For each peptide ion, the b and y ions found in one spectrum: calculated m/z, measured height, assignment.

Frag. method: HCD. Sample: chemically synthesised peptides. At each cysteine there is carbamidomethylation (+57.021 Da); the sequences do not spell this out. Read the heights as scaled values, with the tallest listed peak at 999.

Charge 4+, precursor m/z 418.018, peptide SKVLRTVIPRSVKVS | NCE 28
106.0499	80	y1
205.1183	40	y2
216.1343	70	b2
292.6976	10	b5(2+)
315.2027	20	b3
333.2133	10	y3
386.7374	10	y7(2+)
392.7556	20	b7(2+)
414.5945	10	y11(3+)
443.2794	10	y8(2+)
446.2856	20	b12(3+)
449.2976	10	b8(2+)
452.2892	160	y12(3+)
485.3120	999	y13(3+)
488.9839	80	b13(3+)
522.0068	70	b14(3+)
528.0103	150	y14(3+)
575.8746	50	b10(2+)
668.9248	10	b12(2+)
732.9723	80	b13(2+)
772.4676	10	y7

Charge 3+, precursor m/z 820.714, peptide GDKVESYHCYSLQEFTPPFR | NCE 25
175.1190	50	y1
258.6501	60	y4(2+)
301.1506	50	b3
400.2191	180	b4
419.2401	60	y3
458.7116	30	b8(2+)
511.2587	50	y8(2+)
516.2929	999	y4
529.2617	130	b5
538.7269	100	b9(2+)
567.8007	20	y9(2+)
617.3406	500	y5
620.2586	130	b10(2+)
663.7746	200	b11(2+)
720.3167	200	b12(2+)
764.4090	529	y6
772.8638	30	y12(2+)
779.3570	70	b7
784.3459	490	b13(2+)
841.3932	120	y13(2+)
848.8672	500	b14(2+)
893.4516	509	y7
916.4159	100	b8
922.4014	230	b15(2+)
966.4409	110	y15(2+)
972.9253	390	b16(2+)
1021.5101	400	y8
1030.9622	220	y16(2+)
1076.4465	50	b9
1080.4963	220	y17(2+)
1134.5942	90	y9
1221.6262	140	y10
1239.5099	40	b10
1326.5419	50	b11
1384.6896	70	y11
1439.6260	70	b12
1544.7202	40	y12
1567.6846	30	b13

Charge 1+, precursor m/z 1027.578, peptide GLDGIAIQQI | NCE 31
132.1019	100	y1
171.1128	150	b2
260.1605	470	y2
286.1397	380	b3
343.1612	509	b4
388.2191	320	y3
456.2453	270	b5
501.3031	90	y4
527.2824	999	b6
572.3402	50	y5
640.3665	310	b7
768.4250	150	b8
896.4836	110	b9

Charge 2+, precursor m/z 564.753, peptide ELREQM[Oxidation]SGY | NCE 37
182.0812	999	y1
239.1026	450	y2
243.1339	20	b2
326.1347	70	y3
328.6718	40	b5(2+)
399.2350	130	b3
402.1895	50	b6(2+)
473.1701	20	y4
474.2162	20	b8(2+)
528.2776	170	b4
656.3362	519	b5
803.3716	210	b6
886.3723	50	y7
890.4036	110	b7
947.4251	200	b8

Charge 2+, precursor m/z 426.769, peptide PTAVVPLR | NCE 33
175.1190	160	y1
199.1077	190	b2
270.1448	130	b3
369.2133	80	b4
385.2558	310	y3
468.2816	20	b5
484.3242	330	y4
583.3926	380	y5
654.4297	979	y6
755.4774	999	y7

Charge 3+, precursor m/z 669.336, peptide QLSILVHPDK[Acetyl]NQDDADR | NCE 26
175.1190	70	y1
242.1499	100	b2
329.1819	10	b3
361.1830	60	y3
476.2100	60	y4
591.2369	100	y5
608.2654	270	y10(2+)
676.7949	220	y11(2+)
719.2955	40	y6
726.3291	280	y12(2+)
782.8712	759	y13(2+)
833.3384	20	y7
839.4132	150	y14(2+)
882.9292	999	y15(2+)
939.4713	80	y16(2+)
1003.4439	50	y8
1215.5237	210	y10
1352.5825	20	y11

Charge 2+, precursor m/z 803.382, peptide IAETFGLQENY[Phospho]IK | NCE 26
147.1128	70	y1
185.1284	340	b2
260.1969	100	y2
314.1711	210	b3
415.2187	180	b4
503.2265	90	y3
522.7417	20	y8(2+)
562.2871	100	b5
596.2759	140	y9(2+)
617.2695	160	y4
619.3086	90	b6
646.7997	180	y10(2+)
711.3210	150	y11(2+)
732.3926	60	b7
746.3121	180	y5
746.8396	90	y12(2+)
860.4512	30	b8
874.3706	130	y6
987.4547	200	y7
989.4938	30	b9
1044.4762	999	y8
1191.5446	470	y9
1292.5923	310	y10
1346.5664	30	b11
1421.6349	100	y11
1459.6505	20	b12
1492.6720	50	y12

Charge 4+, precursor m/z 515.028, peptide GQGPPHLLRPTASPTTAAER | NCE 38
175.1190	579	y1
186.0873	340	b2
223.6215	30	y4(2+)
243.1088	80	b3
304.1616	110	y2
340.1616	50	b4
375.1987	509	y3
446.2358	559	y4
478.7749	30	b9(2+)
540.9654	40	y15(3+)
547.2834	659	y5
573.3163	40	y16(3+)
577.8251	30	b11(2+)
648.3311	480	y6
656.8597	160	b13(2+)
685.8730	160	y13(2+)
742.4150	420	y14(2+)
745.3839	150	y7
810.9445	310	y15(2+)
841.9523	100	b17(2+)
859.4708	999	y16(2+)
956.5425	30	b9
1101.5535	180	y11

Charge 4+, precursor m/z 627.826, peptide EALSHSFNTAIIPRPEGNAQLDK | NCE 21
201.0870	30	b2
408.8826	20	y11(3+)
443.7063	20	b8(2+)
446.5772	30	y12(3+)
484.2719	20	y13(3+)
494.2302	80	b9(2+)
507.9510	10	y14(3+)
529.7487	70	b10(2+)
541.6335	20	y15(3+)
586.2908	40	b11(2+)
612.8202	789	y11(2+)
642.8328	20	b12(2+)
669.3622	410	y12(2+)
725.9042	999	y13(2+)
732.3783	30	y20(3+)
761.4229	190	y14(2+)
770.0730	70	y21(3+)
811.9467	80	y15(2+)
868.9681	20	y16(2+)
886.4053	10	b8
987.4531	10	b9
1058.4901	30	b10
1171.5742	10	b11

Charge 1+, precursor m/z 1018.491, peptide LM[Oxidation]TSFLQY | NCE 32
261.1267	999	b2
310.1397	350	y2
362.1744	509	b3
423.2238	90	y3
570.2922	30	y4
596.2748	360	b5
709.3589	170	b6
758.3719	30	y6
837.4175	60	b7

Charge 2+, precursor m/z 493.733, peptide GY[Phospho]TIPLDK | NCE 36
147.1128	190	y1
262.1397	549	y2
301.0584	509	b2
375.2238	160	y3
402.1061	500	b3
472.2766	999	y4
515.1901	30	b4
585.3607	80	y5
686.4083	60	y6

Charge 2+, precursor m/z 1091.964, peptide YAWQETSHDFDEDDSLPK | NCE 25
147.1128	20	y1
244.1656	999	y2
357.2496	50	y3
444.2816	210	y4
549.2456	90	b4
559.3086	130	y5
674.3356	70	y6
678.2882	90	b5
803.3781	150	y7
817.8445	50	y14(2+)
870.3264	50	b14(2+)
881.8738	150	y15(2+)
913.8425	110	b15(2+)
974.9134	450	y16(2+)
1003.4268	100	b8
1010.4319	110	y17(2+)
1065.4735	50	y9
1118.4537	90	b9
1180.5005	110	y10
1265.5222	40	b10
1317.5593	110	y11
1380.5491	110	b11
1404.5914	190	y12
1505.6390	170	y13
1624.6187	90	b13
1634.6816	100	y14
1739.6456	150	b14
1826.6776	50	b15
1939.7617	380	b16

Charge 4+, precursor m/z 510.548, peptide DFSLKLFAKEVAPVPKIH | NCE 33
156.0768	639	y1
247.6579	300	y4(2+)
263.1026	160	b2
269.1608	280	y2
345.7185	70	y6(2+)
350.1347	90	b3
373.2291	20	y10(3+)
381.2371	30	y7(2+)
397.2558	80	y3
430.7713	10	y8(2+)
463.2187	20	b4
494.3085	999	y4
526.3240	30	y14(3+)
559.3400	30	y10(2+)
590.3240	50	b10(2+)
591.3137	20	b5
593.0294	50	y16(3+)
593.3770	100	y5
594.8586	10	y11(2+)
639.8583	60	b11(2+)
668.3928	20	y12(2+)
675.3768	230	b12(2+)
690.4297	120	y6
704.3978	50	b6
724.9348	30	y13(2+)
761.4669	30	y7
773.4374	10	b14(2+)
788.9823	10	y14(2+)
851.4662	40	b7
860.5353	10	y8
922.5033	50	b8
989.5778	10	y9